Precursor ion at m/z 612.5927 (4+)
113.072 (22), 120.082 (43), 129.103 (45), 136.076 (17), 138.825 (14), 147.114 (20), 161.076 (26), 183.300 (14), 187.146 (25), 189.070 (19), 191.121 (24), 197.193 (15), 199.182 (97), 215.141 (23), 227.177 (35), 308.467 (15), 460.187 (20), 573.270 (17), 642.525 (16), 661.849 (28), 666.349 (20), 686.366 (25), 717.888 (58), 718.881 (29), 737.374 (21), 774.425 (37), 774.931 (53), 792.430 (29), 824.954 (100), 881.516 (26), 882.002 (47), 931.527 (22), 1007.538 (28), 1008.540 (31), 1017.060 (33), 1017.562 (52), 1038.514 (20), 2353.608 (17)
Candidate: ILGMGDVLTLIEKAQQAFDEKK
Certainty: 0.90
Other candidates: none
Modified residues: none
Chemical formula: C109H183N27O34S
Theoretical neutral mass: 2446.3141 Da
Precursor mass error: +11.2 ppm
Backbone bonds with an ion: 8 of 21
Organism: Acididesulfobacillus acetoxydans
Matched peaks: 147.114 = y1, 666.349 = y5, 717.888 = y12 2+, 774.425 = y13 2+, 824.954 = y14 2+, 1017.060 = y18 2+, 227.177 = b2, 686.366 = b7, 129.103 = y1-H2O, 1008.540 = y18-NH3 2+, 199.182 = a2, 161.076 = internal GM-CO, 187.146 = internal LT-CO, 189.070 = internal GM, 215.141 = internal LT, 120.082 = imm F, 774.931 = y13 2+ M+1, 1017.562 = y18 2+ M+1

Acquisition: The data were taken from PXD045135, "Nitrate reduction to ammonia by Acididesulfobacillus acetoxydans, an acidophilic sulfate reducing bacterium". Organism: Acididesulfobacillus acetoxydans. Cells sonicated, proteins reduced, alkylated, captured by protein aggregation capture, trypsin digested, C8 cleanup; nanoLC EASY-nLC1000 C18 50 min gradient, Orbitrap Exploris 480 DDA, MaxQuant LFQ. Conditions of this sample: strain: DSM 29876; material: cells; medium: anoxic basal medium with glycerol and yeast extract; time: mid-exponential phase; treatment: nitrate as electron acceptor (20 mM nitrate). The digestion used trypsin. MS/MS on Orbitrap Exploris 480, fragmentation by HCD.